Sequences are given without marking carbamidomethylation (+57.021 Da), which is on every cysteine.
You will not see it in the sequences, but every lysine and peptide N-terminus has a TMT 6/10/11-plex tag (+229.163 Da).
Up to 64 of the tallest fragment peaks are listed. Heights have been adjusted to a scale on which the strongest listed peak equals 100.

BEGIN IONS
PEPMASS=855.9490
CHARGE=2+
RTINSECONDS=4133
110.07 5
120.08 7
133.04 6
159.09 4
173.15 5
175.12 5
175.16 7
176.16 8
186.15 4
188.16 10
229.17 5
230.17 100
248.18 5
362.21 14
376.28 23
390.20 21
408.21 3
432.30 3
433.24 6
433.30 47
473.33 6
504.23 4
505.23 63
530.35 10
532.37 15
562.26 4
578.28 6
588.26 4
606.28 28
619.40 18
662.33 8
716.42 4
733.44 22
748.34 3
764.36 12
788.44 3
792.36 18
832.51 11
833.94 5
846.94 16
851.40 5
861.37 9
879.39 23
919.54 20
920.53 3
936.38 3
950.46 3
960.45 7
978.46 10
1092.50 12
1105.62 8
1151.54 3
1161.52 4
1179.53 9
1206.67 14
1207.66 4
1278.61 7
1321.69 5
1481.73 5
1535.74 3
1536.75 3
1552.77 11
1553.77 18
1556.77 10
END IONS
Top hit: CDTWSVNSVGK (99%)
Formula: C68[13C]8H121N17[15N]2O23S | Theoretical neutral mass: 1709.8813 Da | Precursor error: +1.3 ppm | Matched intensity: 76% | Bonds covered: 10 of 10 | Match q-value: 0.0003
Matched peaks: Imm-C(cam) 133.04, Imm-W 159.09, tag ion 230.17, a1 362.21, y1 376.28, b1 390.20, y2 433.30, b2 505.23, y3 532.37, a3 578.28, b3-H2O 588.26, b3 606.28, y4 619.40, y5-NH3 716.42, y5 733.44, a4 764.36, b4 792.36, y6 832.51, prec-H2O++ 846.94, a5 851.40, b5-H2O 861.37, b5 879.39, y7 919.54, a6 950.46, b6-H2O 960.45, b6 978.46, b7 1092.50, y8 1105.62, a8 1151.54, b8-H2O 1161.52, b8 1179.53, y9 1206.67, b9 1278.61, y10 1321.69

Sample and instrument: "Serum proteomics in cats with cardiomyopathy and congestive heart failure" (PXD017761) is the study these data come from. Taxonomy: Felis catus. Conditions of this sample: material: serum. Protease for the digest: trypsin. Acquisition was done on Q Exactive.